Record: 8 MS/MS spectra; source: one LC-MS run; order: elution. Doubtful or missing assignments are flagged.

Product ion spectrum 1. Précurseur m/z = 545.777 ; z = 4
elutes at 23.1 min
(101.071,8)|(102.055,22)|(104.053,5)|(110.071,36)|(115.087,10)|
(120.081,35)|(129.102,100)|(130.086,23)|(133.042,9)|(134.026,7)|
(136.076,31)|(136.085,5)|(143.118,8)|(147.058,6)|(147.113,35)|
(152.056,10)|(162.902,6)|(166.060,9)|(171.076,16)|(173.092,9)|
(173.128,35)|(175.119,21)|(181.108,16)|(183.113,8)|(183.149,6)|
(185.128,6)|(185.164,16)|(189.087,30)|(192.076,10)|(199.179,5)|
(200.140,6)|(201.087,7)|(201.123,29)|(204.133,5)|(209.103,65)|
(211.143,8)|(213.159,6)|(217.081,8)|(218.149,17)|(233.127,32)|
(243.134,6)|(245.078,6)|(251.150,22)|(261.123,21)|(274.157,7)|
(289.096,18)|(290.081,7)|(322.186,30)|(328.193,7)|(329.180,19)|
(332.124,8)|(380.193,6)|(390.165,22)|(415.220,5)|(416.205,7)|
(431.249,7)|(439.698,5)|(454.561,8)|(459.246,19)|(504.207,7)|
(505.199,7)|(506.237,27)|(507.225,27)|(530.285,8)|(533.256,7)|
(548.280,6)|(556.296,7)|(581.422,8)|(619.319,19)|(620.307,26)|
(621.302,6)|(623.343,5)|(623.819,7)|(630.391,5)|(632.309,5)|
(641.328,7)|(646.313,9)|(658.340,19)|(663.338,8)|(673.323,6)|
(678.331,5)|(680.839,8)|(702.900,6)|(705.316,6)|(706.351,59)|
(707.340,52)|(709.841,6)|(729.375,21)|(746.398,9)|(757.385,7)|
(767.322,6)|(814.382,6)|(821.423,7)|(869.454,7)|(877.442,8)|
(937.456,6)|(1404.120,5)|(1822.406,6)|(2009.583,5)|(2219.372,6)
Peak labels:
147.113 → y1 +K
218.149 → y2 +A
507.225 → y4 +C(cam)Q(deam)
620.307 → y5 +L
707.340 → y6 +S
209.103 → b2 +AH
322.186 → b3 +L
459.246 → b4 +H
530.285 → b5 +A
658.340 → b6 +Q
729.375 → b7 +A
623.819 → b11^2
680.839 → b12^2 +N
129.102 → y1-H2O
130.086 → y1-NH3
200.140 → y2-H2O
201.123 → y2-NH3
329.180 → y3-H2O
181.108 → a2
431.249 → a4
390.165 → int. PYE
504.207 → int. PYEN
101.071 → imm(Q)
102.055 → imm(E)
110.071 → imm(H)
133.042 → imm(C(cam))
136.076 → imm(Y)
Top hit: AHLHAQAKPYENISLC(cam)Q(deam)AK
Estimated confidence: favoured, 70%
Also possible: AHLHAQAKPYENISLC(cam)QAK via the M+1 peak - outside chance, 20%
Source protein: Tyrosyl-DNA phosphodiesterase 1 (TDP1, Q9NUW8)

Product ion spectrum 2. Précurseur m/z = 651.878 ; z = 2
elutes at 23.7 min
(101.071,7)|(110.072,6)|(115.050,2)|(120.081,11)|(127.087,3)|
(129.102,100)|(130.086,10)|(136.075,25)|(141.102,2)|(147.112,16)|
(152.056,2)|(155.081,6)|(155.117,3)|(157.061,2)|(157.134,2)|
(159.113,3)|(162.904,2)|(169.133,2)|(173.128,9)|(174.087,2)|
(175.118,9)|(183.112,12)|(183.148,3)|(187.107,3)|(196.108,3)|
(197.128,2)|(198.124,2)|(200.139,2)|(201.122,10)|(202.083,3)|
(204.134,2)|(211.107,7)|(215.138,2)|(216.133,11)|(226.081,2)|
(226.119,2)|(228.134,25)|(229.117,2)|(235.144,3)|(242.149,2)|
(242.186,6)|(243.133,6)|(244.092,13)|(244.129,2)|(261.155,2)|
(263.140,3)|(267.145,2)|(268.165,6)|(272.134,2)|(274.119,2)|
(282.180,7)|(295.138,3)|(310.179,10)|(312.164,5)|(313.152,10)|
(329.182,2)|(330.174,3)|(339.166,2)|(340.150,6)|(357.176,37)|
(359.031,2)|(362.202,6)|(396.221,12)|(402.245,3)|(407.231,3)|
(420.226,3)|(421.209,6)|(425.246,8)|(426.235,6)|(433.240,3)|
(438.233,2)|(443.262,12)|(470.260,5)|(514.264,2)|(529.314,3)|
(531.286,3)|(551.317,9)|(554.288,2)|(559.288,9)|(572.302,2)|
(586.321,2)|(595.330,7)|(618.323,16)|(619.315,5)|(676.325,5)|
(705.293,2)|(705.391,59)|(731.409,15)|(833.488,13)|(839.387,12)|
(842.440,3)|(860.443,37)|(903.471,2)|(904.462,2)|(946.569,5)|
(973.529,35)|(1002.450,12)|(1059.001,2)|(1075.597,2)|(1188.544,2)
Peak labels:
147.112 → y1 +K
438.233 → y3 +QY
551.317 → y4 +L
705.391 → y6 +PG
833.488 → y7 +K
946.569 → y8 +L
595.330 → y10^2 +NQ(deam)
228.134 → b2 +LN
357.176 → b3 +Q(deam)
470.260 → b4 +L
129.102 → y1-H2O
130.086 → y1-NH3
420.226 → y3-H2O
421.209 → y3-NH3
211.107 → b2-NH3
339.166 → b3-H2O
340.150 → b3-NH3
200.139 → a2
329.182 → a3
268.165 → int. PGL
396.221 → int. PGLQ
559.288 → int. PGLQY
101.071 → imm(Q)
136.075 → imm(Y)
Top hit: LNQ(deam)LKPGLQYK
Estimated confidence: secure, 98%
Modifications: deamidation on Q3 | Theoretical neutral mass: 1301.7343 Da | Explained intensity: 47% | Source protein: Interleukin enhancer-binding factor 3 (ILF3, Q12906)

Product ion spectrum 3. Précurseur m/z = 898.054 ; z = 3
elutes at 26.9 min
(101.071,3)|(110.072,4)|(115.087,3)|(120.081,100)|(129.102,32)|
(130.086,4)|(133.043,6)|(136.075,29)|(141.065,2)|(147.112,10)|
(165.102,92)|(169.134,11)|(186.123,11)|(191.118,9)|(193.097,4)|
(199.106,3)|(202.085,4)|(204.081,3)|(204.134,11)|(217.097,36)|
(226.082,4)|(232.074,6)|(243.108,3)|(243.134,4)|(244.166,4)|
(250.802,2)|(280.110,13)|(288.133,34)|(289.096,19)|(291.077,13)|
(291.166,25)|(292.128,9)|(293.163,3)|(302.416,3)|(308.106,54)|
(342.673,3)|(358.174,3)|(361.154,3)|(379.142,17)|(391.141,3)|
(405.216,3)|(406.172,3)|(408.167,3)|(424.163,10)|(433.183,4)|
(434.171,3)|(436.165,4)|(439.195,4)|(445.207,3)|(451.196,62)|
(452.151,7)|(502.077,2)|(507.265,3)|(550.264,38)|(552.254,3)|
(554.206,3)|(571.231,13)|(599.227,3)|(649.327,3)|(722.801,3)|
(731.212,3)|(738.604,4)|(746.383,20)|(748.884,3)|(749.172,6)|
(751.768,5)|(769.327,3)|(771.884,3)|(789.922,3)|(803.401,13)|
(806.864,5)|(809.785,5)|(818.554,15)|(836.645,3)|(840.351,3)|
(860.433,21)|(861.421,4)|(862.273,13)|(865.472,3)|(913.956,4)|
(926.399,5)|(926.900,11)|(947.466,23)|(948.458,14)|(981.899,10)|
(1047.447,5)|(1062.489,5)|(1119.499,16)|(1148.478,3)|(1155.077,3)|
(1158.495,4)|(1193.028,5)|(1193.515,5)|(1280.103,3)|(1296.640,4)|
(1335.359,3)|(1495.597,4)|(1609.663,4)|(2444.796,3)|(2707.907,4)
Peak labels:
147.112 → y1 +K
204.134 → y2 +G
291.166 → y3 +S
451.196 → y4 +C(cam)
550.264 → y5 +V
649.327 → y6 +V
746.383 → y7 +P
803.401 → y8 +G
860.433 → y9 +G
947.466 → y10 +S
1062.489 → y11 +D
1119.499 → y12 +G
1609.663 → y16
926.399 → y19^2 +GGK
1047.447 → y21^2 +LE
1193.028 → y24^2 +AGY
308.106 → b2 +FC(cam)
379.142 → b3 +A
436.165 → b4 +G
599.227 → b5 +Y
129.102 → y1-H2O
130.086 → y1-NH3
186.123 → y2-H2O
433.183 → y4-H2O
434.171 → y4-NH3
217.097 → y4-H2O^2
981.899 → y20-H2O^2
280.110 → a2
408.167 → a4
571.231 → a5
204.081 → int. C(cam)A-CO
232.074 → int. C(cam)A
243.134 → int. LE
289.096 → int. C(cam)Q
292.128 → int. AGY
358.174 → int. GGKD
101.071 → imm(Q)
120.081 → imm(F)
133.043 → imm(C(cam))
136.075 → imm(Y)
926.900 → y19^2 iso1
Top hit: FC(cam)AGYLEGGKDSC(cam)QGDSGGPVVC(cam)SGK
Estimated confidence: secure, 99%
Modifications: carbamidomethylation on C2, carbamidomethylation on C13 and carbamidomethylation on C23 | Theoretical neutral mass: 2691.1363 Da | Explained intensity: 63% | Source protein: Serine protease 1 (PRSS1, P00760) | Cleavage: one end was not made by the enzyme

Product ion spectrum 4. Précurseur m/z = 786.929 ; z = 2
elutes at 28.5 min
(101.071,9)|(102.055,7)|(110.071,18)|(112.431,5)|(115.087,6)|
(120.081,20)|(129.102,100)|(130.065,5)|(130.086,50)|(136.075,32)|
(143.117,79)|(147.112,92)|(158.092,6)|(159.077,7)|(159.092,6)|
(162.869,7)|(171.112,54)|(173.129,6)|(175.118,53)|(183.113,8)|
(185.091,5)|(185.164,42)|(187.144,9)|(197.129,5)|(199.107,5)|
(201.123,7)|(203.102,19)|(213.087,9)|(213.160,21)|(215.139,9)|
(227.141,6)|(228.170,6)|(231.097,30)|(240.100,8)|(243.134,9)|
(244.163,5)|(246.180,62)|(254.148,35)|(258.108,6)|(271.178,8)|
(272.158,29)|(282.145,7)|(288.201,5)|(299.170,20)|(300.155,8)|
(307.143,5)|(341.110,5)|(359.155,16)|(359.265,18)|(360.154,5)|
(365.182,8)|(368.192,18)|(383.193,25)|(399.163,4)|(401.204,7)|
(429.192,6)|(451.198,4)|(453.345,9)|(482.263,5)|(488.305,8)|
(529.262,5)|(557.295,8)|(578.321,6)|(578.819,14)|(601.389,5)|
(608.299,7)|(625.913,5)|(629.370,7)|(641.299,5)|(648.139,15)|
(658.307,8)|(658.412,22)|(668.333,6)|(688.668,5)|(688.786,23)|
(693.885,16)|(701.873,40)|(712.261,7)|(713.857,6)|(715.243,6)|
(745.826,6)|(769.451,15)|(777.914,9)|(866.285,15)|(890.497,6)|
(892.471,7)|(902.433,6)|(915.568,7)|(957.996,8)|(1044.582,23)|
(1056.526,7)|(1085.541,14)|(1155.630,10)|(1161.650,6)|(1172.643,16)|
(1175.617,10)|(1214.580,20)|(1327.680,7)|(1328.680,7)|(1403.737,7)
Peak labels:
147.112 → y1 +K
246.180 → y2 +V
359.265 → y3 +I
488.305 → y4 +E
601.389 → y5 +L
658.412 → y6 +G
1044.582 → y9 +Q(deam)KE
1172.643 → y10 +Q
701.873 → y12^2 +TE
171.112 → b2 +GI
272.158 → b3 +T
401.204 → b4 +E
529.262 → b5 +Q
658.307 → b6 +Q(deam)
1085.541 → b10
1214.580 → b11 +E
1327.680 → b12 +I
129.102 → y1-H2O
130.086 → y1-NH3
228.170 → y2-H2O
769.451 → y7-H2O
1155.630 → y10-NH3
578.321 → y10-NH3^2
254.148 → b3-H2O
383.193 → b4-H2O
143.117 → a2
244.163 → a3
777.914 → precursor-H2O^2
185.164 → int. IV-CO
187.144 → int. IT-CO
197.129 → int. IT-H2O
203.102 → int. TE-CO
213.087 → int. TE-H2O
213.160 → int. IV
215.139 → int. IT
231.097 → int. TE
243.134 → int. LE
258.108 → int. EQ
282.145 → int. EGL-H2O
300.155 → int. EGL
359.155 → int. TEQ
101.071 → imm(Q)
102.055 → imm(E)
1328.680 → b12 iso1
Top hit: GITEQQ(deam)KEGLEIVK
Estimated confidence: secure, 99%
Modifications: deamidation on Q6 | Theoretical neutral mass: 1571.8407 Da | Explained intensity: 65% | Source protein: X-ray repair cross-complementing protein 5 (XRCC5, P13010)

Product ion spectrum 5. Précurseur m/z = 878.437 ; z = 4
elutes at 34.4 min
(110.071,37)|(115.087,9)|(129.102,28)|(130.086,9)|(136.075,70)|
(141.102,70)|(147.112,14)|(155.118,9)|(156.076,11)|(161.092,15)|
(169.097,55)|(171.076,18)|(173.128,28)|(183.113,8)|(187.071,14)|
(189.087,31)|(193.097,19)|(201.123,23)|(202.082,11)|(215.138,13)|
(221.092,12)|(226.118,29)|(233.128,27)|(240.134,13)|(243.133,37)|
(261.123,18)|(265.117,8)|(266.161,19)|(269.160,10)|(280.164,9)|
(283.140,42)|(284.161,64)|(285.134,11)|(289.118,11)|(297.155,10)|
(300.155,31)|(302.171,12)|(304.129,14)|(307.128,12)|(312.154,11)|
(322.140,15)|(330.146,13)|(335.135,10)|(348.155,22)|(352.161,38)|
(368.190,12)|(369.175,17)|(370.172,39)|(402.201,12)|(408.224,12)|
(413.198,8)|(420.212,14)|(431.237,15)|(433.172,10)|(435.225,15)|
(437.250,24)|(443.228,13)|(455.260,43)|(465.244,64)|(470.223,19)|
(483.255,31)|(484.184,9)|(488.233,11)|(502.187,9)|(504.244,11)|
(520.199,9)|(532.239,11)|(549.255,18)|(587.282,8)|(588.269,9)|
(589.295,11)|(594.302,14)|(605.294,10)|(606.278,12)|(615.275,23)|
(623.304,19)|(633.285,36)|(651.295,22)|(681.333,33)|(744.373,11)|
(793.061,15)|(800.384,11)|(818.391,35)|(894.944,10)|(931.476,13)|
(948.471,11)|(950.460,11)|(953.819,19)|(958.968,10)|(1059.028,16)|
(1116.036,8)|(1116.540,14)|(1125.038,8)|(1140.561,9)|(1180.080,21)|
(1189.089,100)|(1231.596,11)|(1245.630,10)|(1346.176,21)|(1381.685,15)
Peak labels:
147.112 → y1 +K
431.237 → y3 +FH
594.302 → y4 +Y
681.333 → y5 +S
818.391 → y6 +H
931.476 → y7 +L
1231.596 → y9 +NW
744.373 → y11^2 +KQ
894.944 → y14^2 +TAE
958.968 → y15^2 +Q
1059.028 → y17^2 +SI
1140.561 → y18^2 +Y
1189.089 → y19^2 +P
793.061 → y19^3
1245.630 → y20^2 +L
1346.176 → y23^2 +GGS
1381.685 → y24^2 +A
189.087 → b2 +TS
302.171 → b3 +L
488.233 → b5 +EG
651.295 → b6 +Y
129.102 → y1-H2O
130.086 → y1-NH3
266.161 → y2-H2O
800.384 → y6-H2O
950.460 → y15-NH3^2
1180.080 → y19-H2O^2
171.076 → b2-H2O
284.161 → b3-H2O
413.198 → b4-H2O
470.223 → b5-H2O
633.285 → b6-H2O
161.092 → a2
623.304 → a6
202.082 → int. GGS
226.118 → int. PAG
283.140 → int. PAGG
300.155 → int. LEG
330.146 → int. PYS-H2O
348.155 → int. PYS
370.172 → int. PAGGS
483.255 → int. PAGGSL
589.295 → int. PYSIQ
110.071 → imm(H)
136.075 → imm(Y)
Top hit: TSLEGYPAGGSLPYSIQTAEKQNWLHSYFHK via the M+1 peak
Estimated confidence: secure, 99%
Modifications: none | Theoretical neutral mass: 3508.7052 Da | Explained intensity: 52% | Source protein: Tyrosyl-DNA phosphodiesterase 1 (TDP1, Q9NUW8)

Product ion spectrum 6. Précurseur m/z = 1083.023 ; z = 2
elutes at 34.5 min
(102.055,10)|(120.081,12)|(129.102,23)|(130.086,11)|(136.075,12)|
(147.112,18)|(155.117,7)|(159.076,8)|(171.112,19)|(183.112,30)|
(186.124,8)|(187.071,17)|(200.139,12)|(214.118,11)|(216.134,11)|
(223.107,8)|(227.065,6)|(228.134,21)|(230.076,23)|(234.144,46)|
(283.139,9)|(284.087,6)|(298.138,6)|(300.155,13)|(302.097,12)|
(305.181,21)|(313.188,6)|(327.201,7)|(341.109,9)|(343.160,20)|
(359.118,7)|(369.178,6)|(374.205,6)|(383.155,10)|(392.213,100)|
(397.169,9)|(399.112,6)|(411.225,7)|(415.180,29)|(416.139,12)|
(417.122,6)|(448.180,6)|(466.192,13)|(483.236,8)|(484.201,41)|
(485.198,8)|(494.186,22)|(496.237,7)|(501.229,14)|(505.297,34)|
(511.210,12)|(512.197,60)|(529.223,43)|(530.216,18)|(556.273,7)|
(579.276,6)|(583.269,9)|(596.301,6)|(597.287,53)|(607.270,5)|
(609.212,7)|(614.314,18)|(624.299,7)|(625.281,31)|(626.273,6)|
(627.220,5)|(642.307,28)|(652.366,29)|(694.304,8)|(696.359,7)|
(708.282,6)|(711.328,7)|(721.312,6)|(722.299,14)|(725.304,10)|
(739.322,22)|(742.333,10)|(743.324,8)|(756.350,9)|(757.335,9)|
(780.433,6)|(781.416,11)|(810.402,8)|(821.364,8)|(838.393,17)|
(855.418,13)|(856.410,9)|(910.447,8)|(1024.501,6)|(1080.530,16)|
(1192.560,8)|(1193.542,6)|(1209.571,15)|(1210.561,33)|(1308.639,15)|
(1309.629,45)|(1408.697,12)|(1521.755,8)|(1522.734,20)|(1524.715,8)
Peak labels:
147.112 → y1 +K
234.144 → y2 +S
305.181 → y3 +A
392.213 → y4 +S
505.297 → y5 +I
652.366 → y6 +F
910.447 → y8 +EQ(deam)
1024.501 → y9 +N
1210.561 → y11 +EG
1309.629 → y12 +V
1408.697 → y13 +V
1522.734 → y14 +N
171.112 → b2 +LG
300.155 → b3 +E
415.180 → b4 +D
529.223 → b5 +N
642.307 → b6 +I
756.350 → b7 +N
855.418 → b8 +V
129.102 → y1-H2O
130.086 → y1-NH3
216.134 → y2-H2O
374.205 → y4-H2O
397.169 → b4-H2O
511.210 → b5-H2O
512.197 → b5-NH3
624.299 → b6-H2O
625.281 → b6-NH3
739.322 → b7-NH3
838.393 → b8-NH3
501.229 → a5
614.314 → a6
159.076 → int. SA
186.124 → int. NV-CO
187.071 → int. GE
200.139 → int. NI-CO
214.118 → int. NV
228.134 → int. NI
230.076 → int. DN
284.087 → int. GED-H2O
302.097 → int. GED
313.188 → int. NVV
327.201 → int. INV
341.109 → int. EDN-H2O
343.160 → int. DNI
359.118 → int. EDN
416.139 → int. GEDN
102.055 → imm(E)
120.081 → imm(F)
Top hit: LGEDNINVVEGNEQ(deam)FISASK via the M+1 peak
Estimated confidence: probable, 90%
Modifications: deamidation on Q14 | Theoretical neutral mass: 2163.0332 Da | Explained intensity: 64% | Source protein: Serine protease 1 (PRSS1, P00760)

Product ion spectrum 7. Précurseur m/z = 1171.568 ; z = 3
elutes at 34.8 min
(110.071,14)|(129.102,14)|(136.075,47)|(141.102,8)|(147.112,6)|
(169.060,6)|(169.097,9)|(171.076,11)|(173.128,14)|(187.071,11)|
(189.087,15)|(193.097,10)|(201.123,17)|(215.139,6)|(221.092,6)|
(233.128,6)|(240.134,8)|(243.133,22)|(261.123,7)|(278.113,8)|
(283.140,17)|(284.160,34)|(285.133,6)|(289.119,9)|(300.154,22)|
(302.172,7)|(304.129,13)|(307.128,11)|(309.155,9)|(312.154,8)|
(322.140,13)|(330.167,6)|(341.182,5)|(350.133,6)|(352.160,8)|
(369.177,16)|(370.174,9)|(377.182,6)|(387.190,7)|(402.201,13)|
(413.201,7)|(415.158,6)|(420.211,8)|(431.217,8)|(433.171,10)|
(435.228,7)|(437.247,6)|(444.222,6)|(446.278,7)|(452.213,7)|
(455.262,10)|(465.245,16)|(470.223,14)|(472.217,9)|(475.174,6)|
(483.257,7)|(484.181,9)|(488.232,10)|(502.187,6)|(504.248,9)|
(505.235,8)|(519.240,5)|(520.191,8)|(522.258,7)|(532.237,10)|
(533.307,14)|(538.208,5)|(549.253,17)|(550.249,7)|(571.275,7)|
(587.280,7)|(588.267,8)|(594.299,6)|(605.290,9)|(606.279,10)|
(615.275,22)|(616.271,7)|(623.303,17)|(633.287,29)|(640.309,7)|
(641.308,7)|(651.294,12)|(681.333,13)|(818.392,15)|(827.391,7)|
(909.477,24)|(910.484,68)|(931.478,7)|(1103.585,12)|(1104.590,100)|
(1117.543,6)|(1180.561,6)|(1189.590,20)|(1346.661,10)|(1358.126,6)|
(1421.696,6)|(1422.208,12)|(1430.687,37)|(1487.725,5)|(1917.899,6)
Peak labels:
147.112 → y1 +K
594.299 → y4 +YFH
681.333 → y5 +S
818.392 → y6 +H
931.478 → y7 +L
1117.543 → y8 +W
1917.899 → y15
1189.590 → y19^2
1346.661 → y23^2
1430.687 → y25^2 +PA
189.087 → b2 +TS
302.172 → b3 +L
431.217 → b4 +E
488.232 → b5 +G
651.294 → b6 +Y
129.102 → y1-H2O
1180.561 → y19-H2O^2
1421.696 → y25-H2O^2
1422.208 → y25-NH3^2
171.076 → b2-H2O
284.160 → b3-H2O
413.201 → b4-H2O
470.223 → b5-H2O
633.287 → b6-H2O
623.303 → a6
283.140 → int. PAGG
300.154 → int. LEG
312.154 → int. SLE-H2O
330.167 → int. SLE
350.133 → int. EGY
370.174 → int. PAGGS
387.190 → int. SLEG
483.257 → int. PAGGSL
110.071 → imm(H)
136.075 → imm(Y)
Top hit: TSLEGYPAGGSLPYSIQTAEKQN(deam)WLHSYFHK via the M+2 peak
Estimated confidence: uncertain, 40%
Also possible: TSLEGYPAGGSLPYSIQ(deam)TAEKQNWLHSYFHK via the M+2 peak - uncertain, 40%; TSLEGYPAGGSLPYSIQTAEKQ(deam)NWLHSYFHK via the M+2 peak - outside chance, 10%
Source protein: Tyrosyl-DNA phosphodiesterase 1 (TDP1, Q9NUW8)

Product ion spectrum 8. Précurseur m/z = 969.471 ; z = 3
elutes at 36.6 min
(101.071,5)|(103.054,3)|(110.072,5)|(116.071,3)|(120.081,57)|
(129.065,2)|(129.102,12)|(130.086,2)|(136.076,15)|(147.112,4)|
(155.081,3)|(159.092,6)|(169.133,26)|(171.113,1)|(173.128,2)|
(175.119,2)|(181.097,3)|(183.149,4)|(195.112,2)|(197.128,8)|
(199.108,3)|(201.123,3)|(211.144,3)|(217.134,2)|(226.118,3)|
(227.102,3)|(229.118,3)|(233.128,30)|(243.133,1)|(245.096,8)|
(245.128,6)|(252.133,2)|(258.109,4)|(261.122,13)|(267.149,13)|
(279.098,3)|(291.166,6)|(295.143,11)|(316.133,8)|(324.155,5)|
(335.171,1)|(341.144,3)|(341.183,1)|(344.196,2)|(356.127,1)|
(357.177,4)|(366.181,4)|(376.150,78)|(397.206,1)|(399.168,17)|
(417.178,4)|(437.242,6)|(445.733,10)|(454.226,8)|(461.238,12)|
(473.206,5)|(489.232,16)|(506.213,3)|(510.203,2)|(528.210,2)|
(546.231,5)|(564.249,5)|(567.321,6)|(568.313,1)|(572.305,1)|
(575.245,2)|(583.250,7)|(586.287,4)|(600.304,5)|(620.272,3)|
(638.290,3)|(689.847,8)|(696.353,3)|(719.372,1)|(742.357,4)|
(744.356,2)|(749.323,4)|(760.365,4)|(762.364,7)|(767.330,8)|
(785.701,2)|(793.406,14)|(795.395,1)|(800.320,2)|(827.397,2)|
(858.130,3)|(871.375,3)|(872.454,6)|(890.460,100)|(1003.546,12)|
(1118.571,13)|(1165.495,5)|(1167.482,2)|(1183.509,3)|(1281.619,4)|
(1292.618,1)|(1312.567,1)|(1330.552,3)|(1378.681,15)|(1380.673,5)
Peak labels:
147.112 → y1 +K
291.166 → y3 +GS
454.226 → y4 +Y
567.321 → y5 +L
696.353 → y6 +E
793.406 → y7 +P
397.206 → y7^2
890.460 → y8 +P
445.733 → y8^2
1003.546 → y9 +L
1118.571 → y10 +D
1281.619 → y11 +Y
1378.681 → y12 +P
689.847 → y12^2
295.143 → b2 +FF
366.181 → b3 +A
638.290 → b6 +GSQ
767.330 → b7 +E
1183.509 → b11
129.102 → y1-H2O
130.086 → y1-NH3
872.454 → y8-H2O
620.272 → b6-H2O
749.323 → b7-H2O
1165.495 → b11-H2O
1312.567 → b12-H2O
267.149 → a2
129.065 → int. AG
169.133 → int. PV-CO
183.149 → int. LP-CO
195.112 → int. PP
197.128 → int. PV
199.108 → int. EP-CO
201.123 → int. DL-CO
211.144 → int. LP
217.134 → int. FP-CO
227.102 → int. EP
229.118 → int. DL
233.128 → int. PY-CO
243.133 → int. EL
245.096 → int. PM(ox)
245.128 → int. FP
258.109 → int. QE
261.122 → int. PY
279.098 → int. YD
316.133 → int. PM(ox)A
324.155 → int. PPE
344.196 → int. FPV
376.150 → int. PYD
417.178 → int. PM(ox)AT
437.242 → int. LPPE
489.232 → int. PYDL
564.249 → int. PM(ox)ATF
586.287 → int. PYDLP
600.304 → int. PPELY
101.071 → imm(Q)
120.081 → imm(F)
136.076 → imm(Y)
Top hit: FFAGSQEPM(ox)ATFPVPYDLPPELYGSK via the M+2 peak
Estimated confidence: secure, 98%
Modifications: oxidation on M9 | Theoretical neutral mass: 2903.3728 Da | Explained intensity: 81% | Source protein: Tyrosyl-DNA phosphodiesterase 1 (TDP1, Q9NUW8)

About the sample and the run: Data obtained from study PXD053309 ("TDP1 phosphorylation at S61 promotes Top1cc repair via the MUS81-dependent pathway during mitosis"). The specimen is from Homo sapiens. Cleaved with trypsin. Setup: Q Exactive, HCD.